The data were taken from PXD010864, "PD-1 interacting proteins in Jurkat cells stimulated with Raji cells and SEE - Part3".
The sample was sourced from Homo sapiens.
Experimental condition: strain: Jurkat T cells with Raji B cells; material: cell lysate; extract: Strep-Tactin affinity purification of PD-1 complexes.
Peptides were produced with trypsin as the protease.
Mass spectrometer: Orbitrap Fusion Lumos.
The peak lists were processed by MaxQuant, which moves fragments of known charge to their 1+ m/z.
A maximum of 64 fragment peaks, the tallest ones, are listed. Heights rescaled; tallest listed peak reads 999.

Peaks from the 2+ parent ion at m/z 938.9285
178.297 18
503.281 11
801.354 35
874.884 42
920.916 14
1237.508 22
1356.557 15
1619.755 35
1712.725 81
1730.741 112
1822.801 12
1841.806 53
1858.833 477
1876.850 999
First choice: EQLEEEEEAKHNLEK + a sodium ion in place of a proton (+21.982 Da) (site open) - tentative
Observed mass: 1875.842 Da
Ion assignments: 503.281 (y4), 1619.755 (y13), 1237.508 (b10), 801.354 (b13 2+), 1730.741 (b14), 1356.557 (b11-H2O), 1712.725 (b14-H2O), 1876.850 (prec)